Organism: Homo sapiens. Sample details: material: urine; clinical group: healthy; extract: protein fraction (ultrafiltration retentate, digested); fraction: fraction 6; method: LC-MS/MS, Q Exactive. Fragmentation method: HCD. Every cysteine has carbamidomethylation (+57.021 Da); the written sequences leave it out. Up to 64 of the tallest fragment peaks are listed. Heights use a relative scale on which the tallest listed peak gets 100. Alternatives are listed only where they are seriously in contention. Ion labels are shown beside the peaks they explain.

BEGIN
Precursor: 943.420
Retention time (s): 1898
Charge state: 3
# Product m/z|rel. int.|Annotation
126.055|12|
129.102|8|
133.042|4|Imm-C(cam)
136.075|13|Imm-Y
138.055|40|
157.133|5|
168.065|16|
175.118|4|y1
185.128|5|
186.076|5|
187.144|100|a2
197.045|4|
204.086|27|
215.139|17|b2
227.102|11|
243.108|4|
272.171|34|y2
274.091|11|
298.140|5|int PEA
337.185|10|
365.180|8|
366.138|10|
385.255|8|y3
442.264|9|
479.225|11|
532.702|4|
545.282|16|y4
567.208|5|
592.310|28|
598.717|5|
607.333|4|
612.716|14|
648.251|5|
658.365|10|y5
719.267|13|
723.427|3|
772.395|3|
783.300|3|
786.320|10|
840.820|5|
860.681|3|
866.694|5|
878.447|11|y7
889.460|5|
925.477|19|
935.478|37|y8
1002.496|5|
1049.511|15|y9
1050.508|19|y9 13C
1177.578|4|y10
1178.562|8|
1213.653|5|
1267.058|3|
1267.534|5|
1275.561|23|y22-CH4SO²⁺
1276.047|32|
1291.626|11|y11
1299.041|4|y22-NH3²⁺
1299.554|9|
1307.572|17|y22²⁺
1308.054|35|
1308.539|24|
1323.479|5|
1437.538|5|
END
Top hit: TIPEACRGDMM[+15.9949]CVNQNGGYLCIPR
ID confidence: tentative, 45%
Lower-ranked matches: TIPEACRGDM[+15.9949]MCVNQNGGYLCIPR [tentative, 40%]
The doubt is over which residue is modified.
Protein: Fibulin-5 (FBLN5, Q9UBX5)
Position in protein: 48-71
Neutral mass: 2827.238 Da